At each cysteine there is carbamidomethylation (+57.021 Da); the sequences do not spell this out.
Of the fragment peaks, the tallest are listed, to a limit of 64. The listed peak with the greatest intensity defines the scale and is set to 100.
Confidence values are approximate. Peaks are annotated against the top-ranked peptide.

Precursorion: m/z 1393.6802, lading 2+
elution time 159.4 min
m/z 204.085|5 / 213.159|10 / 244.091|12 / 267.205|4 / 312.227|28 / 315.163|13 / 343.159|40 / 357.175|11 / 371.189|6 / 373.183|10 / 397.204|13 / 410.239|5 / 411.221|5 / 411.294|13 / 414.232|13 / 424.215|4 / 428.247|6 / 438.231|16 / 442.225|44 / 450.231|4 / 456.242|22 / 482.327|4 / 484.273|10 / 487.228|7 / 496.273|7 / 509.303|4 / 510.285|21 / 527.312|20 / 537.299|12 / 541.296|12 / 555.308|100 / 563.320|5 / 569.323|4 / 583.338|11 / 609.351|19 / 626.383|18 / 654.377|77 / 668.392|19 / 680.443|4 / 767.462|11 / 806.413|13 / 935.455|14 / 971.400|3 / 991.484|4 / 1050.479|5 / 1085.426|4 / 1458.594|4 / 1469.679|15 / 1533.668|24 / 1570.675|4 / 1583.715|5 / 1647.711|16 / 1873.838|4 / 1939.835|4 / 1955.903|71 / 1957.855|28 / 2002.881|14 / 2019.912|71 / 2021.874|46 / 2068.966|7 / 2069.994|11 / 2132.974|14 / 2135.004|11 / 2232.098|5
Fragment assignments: {"450.23": "y(4)", "563.32": "y(5) +L", "806.41": "y(7) +GW", "935.46": "y(8) +E", "1050.48": "y(9) +D", "1533.67": "y(13)", "1647.71": "y(14) +N", "2019.91": "y(17) +PFQ", "2132.97": "y(18) +I", "244.09": "b(3) +AGD", "343.16": "b(4) +V", "442.23": "b(5) +V", "555.31": "b(6) +L", "654.38": "b(7) +V", "767.46": "b(8) +I", "1469.68": "y(13)-CH4SO", "1583.72": "y(14)-CH4SO", "1955.90": "y(17)-CH4SO", "2002.88": "y(17)-NH3", "2068.97": "y(18)-CH4SO", "424.22": "b(5)-H2O", "537.30": "b(6)-H2O", "315.16": "a(4)", "414.23": "a(5)", "527.31": "a(6)", "626.38": "a(7)", "213.16": "internal-VL", "312.23": "internal-VVL", "371.19": "internal-GDVV", "373.18": "internal-PFQ", "411.29": "internal-VVLV", "487.23": "internal-PFQN"}
What it could be:
- AGDVVLVIPFQNPEEQDEGWLM(ox)GVK (prob. 90%)
PTMs: oxidation on M22
Formula: C125H192N30O40S
Mass error: -6.3 ppm
Matched intensity: 68%
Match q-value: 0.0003

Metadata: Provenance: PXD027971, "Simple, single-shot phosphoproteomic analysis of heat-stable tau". The study covers Macaca mulatta and Rattus norvegicus. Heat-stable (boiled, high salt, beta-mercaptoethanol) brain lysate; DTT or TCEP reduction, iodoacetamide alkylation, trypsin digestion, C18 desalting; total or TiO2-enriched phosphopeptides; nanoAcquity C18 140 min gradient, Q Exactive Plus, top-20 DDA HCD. Sample conditions: material: dorsolateral prefrontal cortex; time: 28.6 years of age; age group: aged; extract: heat-stable fraction, total lysate (unenriched). Protease for the digest: trypsin.